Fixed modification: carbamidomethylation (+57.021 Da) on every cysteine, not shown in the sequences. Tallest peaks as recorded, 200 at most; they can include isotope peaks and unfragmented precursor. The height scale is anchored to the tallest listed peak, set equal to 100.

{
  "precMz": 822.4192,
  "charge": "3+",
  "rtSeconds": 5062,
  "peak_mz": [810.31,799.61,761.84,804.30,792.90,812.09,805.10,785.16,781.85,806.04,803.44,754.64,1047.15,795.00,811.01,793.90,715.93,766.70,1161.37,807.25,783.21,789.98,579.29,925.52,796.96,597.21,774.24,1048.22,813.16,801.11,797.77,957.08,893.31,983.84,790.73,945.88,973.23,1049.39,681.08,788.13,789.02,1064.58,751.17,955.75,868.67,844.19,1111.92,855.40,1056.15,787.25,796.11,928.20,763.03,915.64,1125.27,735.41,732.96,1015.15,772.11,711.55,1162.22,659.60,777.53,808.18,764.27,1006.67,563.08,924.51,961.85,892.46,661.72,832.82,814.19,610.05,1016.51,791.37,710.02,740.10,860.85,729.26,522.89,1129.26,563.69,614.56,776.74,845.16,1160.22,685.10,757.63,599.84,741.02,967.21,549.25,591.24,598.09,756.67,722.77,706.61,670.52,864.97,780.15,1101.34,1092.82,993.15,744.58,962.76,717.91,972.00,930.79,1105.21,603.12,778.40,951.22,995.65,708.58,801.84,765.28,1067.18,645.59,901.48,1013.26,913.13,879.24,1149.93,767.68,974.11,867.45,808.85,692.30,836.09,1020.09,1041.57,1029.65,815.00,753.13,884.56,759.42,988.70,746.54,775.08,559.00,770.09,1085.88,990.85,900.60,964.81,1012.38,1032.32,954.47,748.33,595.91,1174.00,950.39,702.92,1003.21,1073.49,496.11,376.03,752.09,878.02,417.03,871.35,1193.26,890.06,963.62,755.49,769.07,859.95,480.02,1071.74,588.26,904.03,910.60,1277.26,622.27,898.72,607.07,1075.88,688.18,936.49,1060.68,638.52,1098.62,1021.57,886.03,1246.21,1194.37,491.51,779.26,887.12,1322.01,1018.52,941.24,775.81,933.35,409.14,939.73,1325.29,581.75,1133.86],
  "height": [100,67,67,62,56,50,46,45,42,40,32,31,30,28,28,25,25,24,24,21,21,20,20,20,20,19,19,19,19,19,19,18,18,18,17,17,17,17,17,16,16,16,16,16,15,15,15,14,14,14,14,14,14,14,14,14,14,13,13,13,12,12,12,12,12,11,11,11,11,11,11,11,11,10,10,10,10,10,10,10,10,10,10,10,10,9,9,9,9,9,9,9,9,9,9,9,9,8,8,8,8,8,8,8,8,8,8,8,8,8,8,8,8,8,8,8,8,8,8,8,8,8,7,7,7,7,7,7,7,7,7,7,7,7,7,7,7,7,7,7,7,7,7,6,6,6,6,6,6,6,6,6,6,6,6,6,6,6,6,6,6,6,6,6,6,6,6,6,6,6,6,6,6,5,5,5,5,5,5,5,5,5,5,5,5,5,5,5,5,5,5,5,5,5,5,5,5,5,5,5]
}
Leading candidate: EILDM[Oxidation]LDHPFLPALYASFQTK 0.95
PTMs: oxidation on M5
Chemical formula: C115H173N25O33S
Calculated mass: 2464.2348 Da
Precursor mass error: +0.4 ppm
Explained intensity: 6%
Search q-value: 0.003
Residues whose order the peaks leave open: E1-M5, L6-D7, H8-F10, L11-A13, L14-S17, F18-K21
Peak identities: 810.31 -> y14 2+ | 924.51 -> y16 2+ | 614.56 -> b10 2+ | 754.64 -> b13 2+ | 972.00 -> b17 2+

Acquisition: The digest was prepared with trypsin. The method of fragmentation was CID. MS2 resolution: low (0.5 m/z tolerance).